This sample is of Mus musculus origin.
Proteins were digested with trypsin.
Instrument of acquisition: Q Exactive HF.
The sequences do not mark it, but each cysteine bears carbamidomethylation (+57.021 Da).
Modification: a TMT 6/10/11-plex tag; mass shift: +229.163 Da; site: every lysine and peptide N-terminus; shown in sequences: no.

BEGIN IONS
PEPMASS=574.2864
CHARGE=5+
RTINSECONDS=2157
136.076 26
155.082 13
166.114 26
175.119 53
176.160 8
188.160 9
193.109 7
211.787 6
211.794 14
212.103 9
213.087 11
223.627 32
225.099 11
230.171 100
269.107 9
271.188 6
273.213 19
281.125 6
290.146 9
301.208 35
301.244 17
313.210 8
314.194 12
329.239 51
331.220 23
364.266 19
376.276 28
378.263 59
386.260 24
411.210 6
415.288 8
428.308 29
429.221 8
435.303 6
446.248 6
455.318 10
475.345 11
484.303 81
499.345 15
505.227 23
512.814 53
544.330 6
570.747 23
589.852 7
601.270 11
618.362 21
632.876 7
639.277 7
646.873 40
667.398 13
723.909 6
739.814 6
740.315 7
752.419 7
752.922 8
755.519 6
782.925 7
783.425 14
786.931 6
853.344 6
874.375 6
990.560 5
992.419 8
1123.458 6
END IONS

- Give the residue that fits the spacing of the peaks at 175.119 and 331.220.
  Here the gap is 156.101, a match for arginine (R) with its residue mass of 156.101.

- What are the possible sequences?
  1) APKPDGPGGGPGGSHMGGNYGDDRR: firm, 99%

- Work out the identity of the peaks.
  tag ion 230.171, b5 2+ 484.303, b3 2+ 378.263, y1 175.119, b6 2+ 512.814, b10 2+ 646.873, b1 301.208, y3 2+ 223.627, immonium Y 136.076, y2 2+ 166.114, y9 2+ 505.227, y10 2+ 570.747, y2 331.220, b9 2+ 618.362, a1 273.213, internal PKPD 667.398, internal GP 155.082, y2-NH3 314.194, y5-NH3 601.270, internal SH 225.099, internal PD 213.087, internal PK 455.318, internal GPG 212.103, internal HM 269.107, y3-NH3 429.221, y9-NH3 992.419, y2-H2O 313.210, b13 2+ isotope 752.922, b8 2+ 589.852, b13 2+ 752.419, y11 2+ 639.277, y14 2+ isotope 740.315, b12 2+ 723.909, y14 2+ 739.814, y3 446.248, b14-H2O 2+ 786.931, y10-NH3 1123.458, b3 755.519

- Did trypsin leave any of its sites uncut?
  Yes, 1; the enzyme did not cut after R24.

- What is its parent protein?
  RNA-binding protein FUS (Fus, P56959), residues 442 to 466; the same sequence is also encoded elsewhere (other genes: 2).

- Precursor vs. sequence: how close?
  The m/z calculates to 574.2860, so the error is +0.7 ppm.

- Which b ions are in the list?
  b1, b3, b5, b6, b8, b9, b10, b12 and b13.